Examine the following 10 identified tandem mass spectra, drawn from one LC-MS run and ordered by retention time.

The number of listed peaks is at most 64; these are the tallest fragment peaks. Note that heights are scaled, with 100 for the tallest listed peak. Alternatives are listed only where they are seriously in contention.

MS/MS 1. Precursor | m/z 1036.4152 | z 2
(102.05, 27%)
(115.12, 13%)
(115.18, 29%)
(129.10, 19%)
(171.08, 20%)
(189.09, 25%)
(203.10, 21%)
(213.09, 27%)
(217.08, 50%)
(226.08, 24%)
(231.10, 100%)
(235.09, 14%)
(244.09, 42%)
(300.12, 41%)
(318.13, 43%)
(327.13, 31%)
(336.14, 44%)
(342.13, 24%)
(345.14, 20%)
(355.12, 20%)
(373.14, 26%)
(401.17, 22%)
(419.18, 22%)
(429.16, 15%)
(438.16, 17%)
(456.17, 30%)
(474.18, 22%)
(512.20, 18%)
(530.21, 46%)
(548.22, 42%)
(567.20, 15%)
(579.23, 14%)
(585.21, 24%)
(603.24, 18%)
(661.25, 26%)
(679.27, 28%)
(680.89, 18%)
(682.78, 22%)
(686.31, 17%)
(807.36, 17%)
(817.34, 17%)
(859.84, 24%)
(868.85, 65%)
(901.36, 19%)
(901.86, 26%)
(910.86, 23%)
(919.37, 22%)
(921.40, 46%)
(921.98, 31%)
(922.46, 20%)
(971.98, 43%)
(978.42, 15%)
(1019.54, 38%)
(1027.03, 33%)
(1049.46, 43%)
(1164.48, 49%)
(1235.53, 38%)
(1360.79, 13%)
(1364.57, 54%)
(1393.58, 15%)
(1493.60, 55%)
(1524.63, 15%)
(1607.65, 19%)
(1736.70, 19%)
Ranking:
1. STETEMKNGADAEENETES (99%)
Precursor error: -0.6 ppm
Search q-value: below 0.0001
Taxon: Akkermansia muciniphila
Ion assignments: y2 (235.09); y3 (336.14); y5 (579.23); y13 (1393.58); y14 (1524.63); b2 (189.09); b3 (318.13); b4 (419.18); b5 (548.22); b6 (679.27); b7 (807.36); b8 (921.40); b9 (978.42); b10 (1049.46); b11 (1164.48); b12 (1235.53); b13 (1364.57); b13 2+ (682.78); b14 (1493.60); b15 (1607.65); b16 (1736.70); b16 2+ (868.85); b17 2+ (919.37); y2-H2O (217.08); b2-H2O (171.08); b3-H2O (300.12); b4-H2O (401.17); b5-H2O (530.21); b6-H2O (661.25); b16-H2O 2+ (859.84); b17-NH3 2+ (910.86); TE-CO internal (203.10); TE-H2O internal (213.09); EN-H2O internal (226.08); TE internal (231.10); EN internal (244.09); NET-H2O internal (327.13); NET internal (345.14); EEN-H2O internal (355.12); EEN internal (373.14); imm(E) (102.05)

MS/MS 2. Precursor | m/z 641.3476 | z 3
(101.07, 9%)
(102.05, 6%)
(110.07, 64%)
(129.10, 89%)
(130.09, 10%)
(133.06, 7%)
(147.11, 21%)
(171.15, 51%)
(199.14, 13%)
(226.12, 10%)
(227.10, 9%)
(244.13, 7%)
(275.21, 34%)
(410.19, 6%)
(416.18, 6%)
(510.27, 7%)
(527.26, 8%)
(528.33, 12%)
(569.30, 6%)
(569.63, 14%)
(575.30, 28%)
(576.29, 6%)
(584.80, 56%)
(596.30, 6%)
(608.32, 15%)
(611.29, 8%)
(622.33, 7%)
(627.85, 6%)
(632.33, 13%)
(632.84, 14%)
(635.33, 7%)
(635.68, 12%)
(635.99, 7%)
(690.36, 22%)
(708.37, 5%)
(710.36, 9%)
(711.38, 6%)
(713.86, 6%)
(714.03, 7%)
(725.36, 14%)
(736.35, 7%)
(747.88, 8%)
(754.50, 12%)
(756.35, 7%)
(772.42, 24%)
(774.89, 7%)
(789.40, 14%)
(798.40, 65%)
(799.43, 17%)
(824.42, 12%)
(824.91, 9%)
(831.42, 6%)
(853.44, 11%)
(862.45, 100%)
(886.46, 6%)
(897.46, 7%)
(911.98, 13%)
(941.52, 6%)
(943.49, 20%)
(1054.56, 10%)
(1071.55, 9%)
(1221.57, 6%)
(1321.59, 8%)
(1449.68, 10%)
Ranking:
1. VVKTDDRFTEVEIDKK (99%)
Precursor error: +2.8 ppm
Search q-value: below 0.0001
Taxon: Akkermansia muciniphila
Ion assignments: y1 (147.11); y2 (275.21); y10 2+ (632.84); y11 2+ (690.36); y12 2+ (747.88); y13 2+ (798.40); y14 2+ (862.45); y14 3+ (575.30); y15 2+ (911.98); y15 3+ (608.32); b2 (199.14); b10 2+ (596.30); b12 2+ (710.36); b14 2+ (824.42); y1-H2O (129.10); y1-NH3 (130.09); y13-H2O 2+ (789.40); y14-H2O 2+ (853.44); b8-H2O (943.49); a2 (171.15); precursor-H2O 3+ (635.33); DK internal (244.13); imm(E) (102.05)

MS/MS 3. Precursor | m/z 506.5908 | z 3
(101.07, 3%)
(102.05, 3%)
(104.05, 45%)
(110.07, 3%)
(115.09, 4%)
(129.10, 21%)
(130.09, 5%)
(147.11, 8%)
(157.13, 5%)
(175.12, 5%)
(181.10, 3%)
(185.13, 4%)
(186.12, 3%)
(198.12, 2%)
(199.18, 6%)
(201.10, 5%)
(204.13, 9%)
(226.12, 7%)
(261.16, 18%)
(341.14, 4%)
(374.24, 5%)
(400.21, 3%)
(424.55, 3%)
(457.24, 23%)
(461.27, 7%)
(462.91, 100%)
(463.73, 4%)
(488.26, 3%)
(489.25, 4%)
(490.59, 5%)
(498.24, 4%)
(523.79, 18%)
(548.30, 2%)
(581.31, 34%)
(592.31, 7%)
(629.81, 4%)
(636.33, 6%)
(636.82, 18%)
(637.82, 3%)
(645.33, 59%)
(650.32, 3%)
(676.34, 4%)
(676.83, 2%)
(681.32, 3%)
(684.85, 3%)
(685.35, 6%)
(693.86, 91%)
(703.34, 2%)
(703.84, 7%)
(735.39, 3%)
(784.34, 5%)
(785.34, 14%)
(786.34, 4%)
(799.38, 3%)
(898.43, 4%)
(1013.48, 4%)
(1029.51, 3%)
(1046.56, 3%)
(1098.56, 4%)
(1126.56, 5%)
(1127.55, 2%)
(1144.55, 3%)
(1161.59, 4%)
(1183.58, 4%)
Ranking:
1. MPQDGRIQMSIGGK (99%)
Precursor error: +1.0 ppm
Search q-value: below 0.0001
Taxon: Akkermansia muciniphila
Ion assignments: y1 (147.11); y2 (204.13); y3 (261.16); y4 (374.24); y5 (461.27); y10 2+ (523.79); y11 2+ (581.31); y12 2+ (645.33); y13 2+ (693.86); y13 3+ (462.91); b8 2+ (463.73); y1-H2O (129.10); y1-NH3 (130.09); y2-H2O (186.12); y7-NH3 (703.34); y12-H2O 2+ (636.33); y12-NH3 2+ (636.82); y13-H2O 2+ (684.85); y13-NH3 2+ (685.35); a2 (201.10); PQ-CO internal (198.12); PQ internal (226.12); PQD internal (341.14); imm(Q) (101.07); imm(M) (104.05)

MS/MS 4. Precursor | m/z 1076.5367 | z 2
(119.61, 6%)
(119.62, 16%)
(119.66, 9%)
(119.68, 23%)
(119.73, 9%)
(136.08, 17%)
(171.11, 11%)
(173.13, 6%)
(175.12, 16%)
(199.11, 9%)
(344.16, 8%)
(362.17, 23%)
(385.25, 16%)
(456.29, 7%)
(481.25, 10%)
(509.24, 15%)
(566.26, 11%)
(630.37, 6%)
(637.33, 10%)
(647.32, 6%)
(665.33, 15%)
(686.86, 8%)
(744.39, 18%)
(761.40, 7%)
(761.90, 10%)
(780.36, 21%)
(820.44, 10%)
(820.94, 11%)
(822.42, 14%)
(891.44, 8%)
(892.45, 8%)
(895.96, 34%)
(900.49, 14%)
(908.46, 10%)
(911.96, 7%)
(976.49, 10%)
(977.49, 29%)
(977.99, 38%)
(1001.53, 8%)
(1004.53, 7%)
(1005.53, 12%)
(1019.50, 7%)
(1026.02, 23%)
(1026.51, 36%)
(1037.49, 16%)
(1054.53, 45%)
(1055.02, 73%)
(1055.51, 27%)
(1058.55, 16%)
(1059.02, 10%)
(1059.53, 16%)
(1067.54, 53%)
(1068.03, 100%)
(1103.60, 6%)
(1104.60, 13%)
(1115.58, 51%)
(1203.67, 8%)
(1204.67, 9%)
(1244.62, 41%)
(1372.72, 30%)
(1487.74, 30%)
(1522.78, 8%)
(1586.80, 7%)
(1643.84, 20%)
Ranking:
1. TPYFGVDKEGGTGVNSSAPIR (99%)
Precursor error: -0.4 ppm
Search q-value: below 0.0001
Taxon: Akkermansia muciniphila
Ion assignments: y1 (175.12); y3 (385.25); y4 (456.29); y7 (744.39); y9 (900.49); y10 (1001.53); y11 (1058.55); y12 (1115.58); y13 (1244.62); y14 (1372.72); y14 2+ (686.86); y15 (1487.74); y16 (1586.80); y17 (1643.84); y17 2+ (822.42); y18 2+ (895.96); y19 2+ (977.49); y20 2+ (1026.02); b2 (199.11); b3 (362.17); b4 (509.24); b5 (566.26); b6 (665.33); b7 (780.36); b8 (908.46); b9 (1037.49); b3-H2O (344.16); b6-H2O (647.32); a2 (171.11); a4 (481.25); a6 (637.33); precursor-NH3 2+ (1068.03); imm(Y) (136.08); y19 2+ M+1 (977.99); y20 2+ M+1 (1026.51)

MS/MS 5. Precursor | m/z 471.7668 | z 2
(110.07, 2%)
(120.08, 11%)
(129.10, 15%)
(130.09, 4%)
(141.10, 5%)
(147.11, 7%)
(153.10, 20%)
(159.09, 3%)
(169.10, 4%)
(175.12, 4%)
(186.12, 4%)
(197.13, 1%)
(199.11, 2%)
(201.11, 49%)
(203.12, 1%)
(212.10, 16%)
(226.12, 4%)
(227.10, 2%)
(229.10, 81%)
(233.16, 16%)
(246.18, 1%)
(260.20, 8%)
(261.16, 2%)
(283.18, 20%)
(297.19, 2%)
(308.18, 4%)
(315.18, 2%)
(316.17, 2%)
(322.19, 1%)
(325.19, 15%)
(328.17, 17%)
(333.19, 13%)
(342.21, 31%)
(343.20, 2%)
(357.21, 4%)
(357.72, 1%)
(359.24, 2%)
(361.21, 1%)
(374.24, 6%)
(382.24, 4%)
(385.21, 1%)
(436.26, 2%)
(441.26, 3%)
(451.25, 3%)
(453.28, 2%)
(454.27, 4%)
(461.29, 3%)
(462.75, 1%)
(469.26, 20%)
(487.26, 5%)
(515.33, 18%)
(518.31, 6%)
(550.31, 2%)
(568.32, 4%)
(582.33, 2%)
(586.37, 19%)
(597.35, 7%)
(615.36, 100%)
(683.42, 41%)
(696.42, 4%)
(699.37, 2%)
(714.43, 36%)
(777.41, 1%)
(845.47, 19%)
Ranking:
1. LKNPEDVK (85%)
2. another sequence or form (15%)
Precursor error: +0.9 ppm
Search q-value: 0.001
Taxon: Akkermansia muciniphila
Ion assignments: y1 (147.11); y2 (246.18); y3 (361.21); b4 (453.28); b5 (582.33); y1-H2O (129.10); y1-NH3 (130.09); y3-H2O (343.20); precursor-H2O 2+ (462.75)
Further peaks fit a co-eluting peptide: FIPAGVAIR (2+, m/z 472.29): y1 (175.12); b2 (261.16); y3 (359.24); y5 (515.33); y6 (586.37); y7 (683.42)

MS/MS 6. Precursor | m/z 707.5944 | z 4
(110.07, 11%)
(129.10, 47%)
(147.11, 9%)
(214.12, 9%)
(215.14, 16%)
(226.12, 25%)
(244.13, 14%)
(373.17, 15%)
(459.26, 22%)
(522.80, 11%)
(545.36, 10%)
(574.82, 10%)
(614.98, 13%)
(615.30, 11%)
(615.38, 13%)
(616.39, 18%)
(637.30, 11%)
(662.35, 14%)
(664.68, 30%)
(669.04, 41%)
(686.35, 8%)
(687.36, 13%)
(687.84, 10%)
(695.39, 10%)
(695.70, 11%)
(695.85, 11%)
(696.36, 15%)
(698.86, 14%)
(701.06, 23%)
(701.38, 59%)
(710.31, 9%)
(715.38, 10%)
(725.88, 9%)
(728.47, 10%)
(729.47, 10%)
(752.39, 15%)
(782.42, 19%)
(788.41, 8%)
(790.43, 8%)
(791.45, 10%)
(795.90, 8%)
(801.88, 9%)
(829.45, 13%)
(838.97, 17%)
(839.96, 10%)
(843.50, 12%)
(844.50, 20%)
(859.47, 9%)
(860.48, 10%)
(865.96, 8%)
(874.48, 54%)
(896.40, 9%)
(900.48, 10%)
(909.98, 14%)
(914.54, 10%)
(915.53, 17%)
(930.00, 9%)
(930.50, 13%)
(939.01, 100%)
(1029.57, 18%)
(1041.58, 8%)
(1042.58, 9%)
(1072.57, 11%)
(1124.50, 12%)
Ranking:
1. SREYSSWLDIHVEHSTAGAELPQSK (90%)
Precursor error: -3.1 ppm
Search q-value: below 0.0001
Taxon: Akkermansia muciniphila
Ion assignments: y1 (147.11); y4 (459.26); y6 (701.38); y8 (829.45); y9 (900.48); y15 2+ (795.90); b6 (710.31); b7 (896.40); b9 (1124.50); b13 2+ (801.88); y1-H2O (129.10); imm(H) (110.07)

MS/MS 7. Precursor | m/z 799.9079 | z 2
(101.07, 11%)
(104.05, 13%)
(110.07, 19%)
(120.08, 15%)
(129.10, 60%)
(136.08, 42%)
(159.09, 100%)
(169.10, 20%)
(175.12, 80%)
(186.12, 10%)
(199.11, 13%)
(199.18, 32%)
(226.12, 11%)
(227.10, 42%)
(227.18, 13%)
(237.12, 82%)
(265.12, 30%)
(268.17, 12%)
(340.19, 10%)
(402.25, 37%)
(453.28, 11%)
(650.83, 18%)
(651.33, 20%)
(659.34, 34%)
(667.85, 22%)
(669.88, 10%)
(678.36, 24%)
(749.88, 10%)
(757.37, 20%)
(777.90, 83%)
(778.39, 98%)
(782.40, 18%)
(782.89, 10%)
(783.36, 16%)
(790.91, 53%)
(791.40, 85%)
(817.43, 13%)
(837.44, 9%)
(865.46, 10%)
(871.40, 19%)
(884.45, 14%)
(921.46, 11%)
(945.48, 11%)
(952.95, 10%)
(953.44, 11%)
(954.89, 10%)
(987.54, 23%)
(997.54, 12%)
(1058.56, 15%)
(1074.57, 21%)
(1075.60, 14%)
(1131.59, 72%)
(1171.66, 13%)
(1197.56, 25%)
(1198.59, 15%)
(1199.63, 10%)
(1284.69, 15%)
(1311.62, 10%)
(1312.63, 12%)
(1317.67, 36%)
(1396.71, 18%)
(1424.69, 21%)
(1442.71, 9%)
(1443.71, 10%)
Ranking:
1. TYWGSGLRFENLR (90%)
Precursor error: +0.7 ppm
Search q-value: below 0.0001
Taxon: Akkermansia muciniphila
Ion assignments: y1 (175.12); y3 (402.25); y5 (678.36); y11 2+ (667.85); b2 (265.12); b8 (921.46); b10 (1197.56); b11 (1311.62); b12 (1424.69); y6-NH3 (817.43); y8-NH3 (987.54); y9-NH3 (1074.57); y10-NH3 (1131.59); y11-NH3 (1317.67); y11-NH3 2+ (659.34); a2 (237.12); precursor-H2O 2+ (790.91); precursor-NH3 2+ (791.40); imm(F) (120.08); imm(Y) (136.08); imm(W) (159.09); b11 M+1 (1312.63)

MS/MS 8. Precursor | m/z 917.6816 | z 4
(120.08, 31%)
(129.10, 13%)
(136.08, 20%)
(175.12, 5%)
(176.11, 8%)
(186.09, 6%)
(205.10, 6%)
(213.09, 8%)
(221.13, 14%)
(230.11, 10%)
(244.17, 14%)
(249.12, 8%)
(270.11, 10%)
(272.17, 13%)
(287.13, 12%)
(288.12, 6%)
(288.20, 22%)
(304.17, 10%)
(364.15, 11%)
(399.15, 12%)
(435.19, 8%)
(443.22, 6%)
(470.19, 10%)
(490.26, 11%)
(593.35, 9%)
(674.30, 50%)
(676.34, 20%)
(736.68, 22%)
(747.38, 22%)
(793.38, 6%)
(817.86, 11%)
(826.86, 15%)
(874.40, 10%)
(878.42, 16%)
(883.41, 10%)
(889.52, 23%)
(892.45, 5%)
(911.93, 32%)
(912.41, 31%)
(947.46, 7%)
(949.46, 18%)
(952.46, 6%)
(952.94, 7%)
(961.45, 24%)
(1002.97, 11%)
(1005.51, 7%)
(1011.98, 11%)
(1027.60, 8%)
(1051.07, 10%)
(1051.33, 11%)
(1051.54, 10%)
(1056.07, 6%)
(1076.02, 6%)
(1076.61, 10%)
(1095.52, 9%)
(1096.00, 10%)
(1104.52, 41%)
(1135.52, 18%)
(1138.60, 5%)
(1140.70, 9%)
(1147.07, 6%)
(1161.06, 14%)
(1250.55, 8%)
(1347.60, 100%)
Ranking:
1. FGVASSDKSHVDDYGSIGVTQGIPDGEAMAWSDLR (99%)
Precursor error: +2.1 ppm
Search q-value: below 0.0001
Ion assignments: y1 (175.12); y2 (288.20); y4 (490.26); y5 (676.34); y6 (747.38); y7 (878.42); y8 (949.46); y10 (1135.52); y11 (1250.55); y12 (1347.60); y12 2+ (674.30); b2 (205.10); b3 (304.17); b16 2+ (826.86); b17 2+ (883.41); b19 2+ (961.45); b20 2+ (1011.98); b22 2+ (1104.52); b22 3+ (736.68); b23 2+ (1161.06); b16-H2O 2+ (817.86); b17-H2O 2+ (874.40); b19-H2O 2+ (952.46); b19-NH3 2+ (952.94); b20-H2O 2+ (1002.97); b22-H2O 2+ (1095.52); b22-NH3 2+ (1096.00); QG internal (186.09); PD internal (213.09); TQ internal (230.11); PDG internal (270.11); TQG internal (287.13); PDGE internal (399.15); PDGEA internal (470.19); imm(F) (120.08); imm(Y) (136.08)

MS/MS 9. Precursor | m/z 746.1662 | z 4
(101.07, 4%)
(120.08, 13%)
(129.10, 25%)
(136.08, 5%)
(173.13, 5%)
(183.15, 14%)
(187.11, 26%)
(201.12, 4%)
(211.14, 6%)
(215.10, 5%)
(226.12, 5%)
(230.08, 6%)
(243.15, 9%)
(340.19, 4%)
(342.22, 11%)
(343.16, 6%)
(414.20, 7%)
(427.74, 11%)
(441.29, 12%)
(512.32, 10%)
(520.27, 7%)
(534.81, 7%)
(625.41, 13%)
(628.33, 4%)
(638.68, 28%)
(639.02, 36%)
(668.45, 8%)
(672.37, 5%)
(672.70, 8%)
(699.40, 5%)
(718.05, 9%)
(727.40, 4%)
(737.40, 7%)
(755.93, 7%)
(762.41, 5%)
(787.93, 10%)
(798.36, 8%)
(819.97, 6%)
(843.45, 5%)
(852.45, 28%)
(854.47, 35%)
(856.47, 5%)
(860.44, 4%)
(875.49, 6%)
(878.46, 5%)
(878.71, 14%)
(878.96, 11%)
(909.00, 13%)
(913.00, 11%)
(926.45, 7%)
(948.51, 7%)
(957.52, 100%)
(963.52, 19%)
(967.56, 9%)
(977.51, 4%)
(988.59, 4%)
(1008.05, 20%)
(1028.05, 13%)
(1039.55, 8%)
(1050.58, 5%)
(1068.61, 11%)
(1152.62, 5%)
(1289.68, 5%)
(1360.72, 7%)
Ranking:
1. NKVVAINDLTPIETIAHLLKYDSTQGK (99%)
Precursor error: +4.1 ppm
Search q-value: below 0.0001
Taxon: Akkermansia muciniphila
Ion assignments: y5 (520.27); y7 (798.36); y8 (926.45); y9 (1039.55); y10 (1152.62); y11 (1289.68); y12 (1360.72); y13 2+ (737.40); y14 2+ (787.93); y15 2+ (852.45); y16 2+ (909.00); y17 2+ (957.52); y17 3+ (638.68); y18 2+ (1008.05); y18 3+ (672.37); b2 (243.15); b3 (342.22); b4 (441.29); b5 (512.32); b6 (625.41); b8 (854.47); b8 2+ (427.74); b9 (967.56); b10 (1068.61); b10 2+ (534.81); y1-H2O (129.10); y2-NH3 (187.11); y15-H2O 2+ (843.45); y17-H2O 2+ (948.51); b2-NH3 (226.12); b10-H2O (1050.58); b18-NH3 2+ (963.52); PI-CO internal (183.15); PI internal (211.14); ND internal (230.08); PIE internal (340.19); IND internal (343.16); AIND internal (414.20); imm(Q) (101.07); imm(Y) (136.08); y17 3+ M+1 (639.02); y18 3+ M+1 (672.70)

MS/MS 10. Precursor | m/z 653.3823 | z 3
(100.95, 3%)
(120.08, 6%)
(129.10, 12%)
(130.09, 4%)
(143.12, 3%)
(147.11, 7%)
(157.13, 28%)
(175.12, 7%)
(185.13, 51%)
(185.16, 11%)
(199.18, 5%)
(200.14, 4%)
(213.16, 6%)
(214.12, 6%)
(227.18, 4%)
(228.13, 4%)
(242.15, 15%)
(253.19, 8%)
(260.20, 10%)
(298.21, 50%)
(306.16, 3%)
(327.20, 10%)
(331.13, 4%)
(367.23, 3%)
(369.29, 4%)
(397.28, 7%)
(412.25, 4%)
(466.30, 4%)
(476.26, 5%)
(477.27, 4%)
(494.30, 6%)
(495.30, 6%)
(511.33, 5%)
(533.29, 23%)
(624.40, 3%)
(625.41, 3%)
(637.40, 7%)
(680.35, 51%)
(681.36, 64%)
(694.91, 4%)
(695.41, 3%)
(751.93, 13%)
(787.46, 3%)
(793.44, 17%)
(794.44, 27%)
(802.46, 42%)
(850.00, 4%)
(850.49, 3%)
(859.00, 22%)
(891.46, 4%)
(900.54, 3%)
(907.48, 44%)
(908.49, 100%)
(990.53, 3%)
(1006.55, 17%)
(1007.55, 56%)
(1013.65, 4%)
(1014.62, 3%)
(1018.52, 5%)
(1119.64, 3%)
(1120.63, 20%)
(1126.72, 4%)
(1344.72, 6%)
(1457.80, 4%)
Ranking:
1. AGLLTNDFLLLRELELK (99%)
Precursor error: +0.1 ppm
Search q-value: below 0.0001
Taxon: Akkermansia muciniphila
Ion assignments: y1 (147.11); y2 (260.20); y6 (787.46); y7 (900.54); y9 (1126.72); y10 2+ (637.40); y11 2+ (694.91); y12 2+ (751.93); y13 2+ (802.46); y14 2+ (859.00); b3 (242.15); y1-H2O (129.10); y1-NH3 (130.09); y14-H2O 2+ (850.00); y14-NH3 2+ (850.49); imm(F) (120.08)
Further peaks fit a co-eluting peptide: ALLVNIFGGIMR (2+, m/z 652.38): y1 (175.12); b2 (185.13); b3 (298.21); y2 (306.16); b4 (397.28); y4 (476.26); b5 (511.33); y5 (533.29); b6 (624.40); y6 (680.35); y7 (793.44); y8 (907.48); y9 (1006.55); y10 (1119.64)

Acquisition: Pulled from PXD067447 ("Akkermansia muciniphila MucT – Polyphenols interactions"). This sample is of Akkermansia muciniphila ATCC BAA-835 origin. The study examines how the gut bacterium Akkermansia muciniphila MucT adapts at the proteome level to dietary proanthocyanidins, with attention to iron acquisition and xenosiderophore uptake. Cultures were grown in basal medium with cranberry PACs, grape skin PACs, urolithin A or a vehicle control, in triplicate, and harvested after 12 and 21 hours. Experimental condition: strain: MucT (ATCC BAA-835); material: cells; medium: basal medium; treatment: vehicle control; time: 21 h. The digesting enzyme was trypsin. Spectra from Orbitrap Exploris 480, fragmentation method HCD.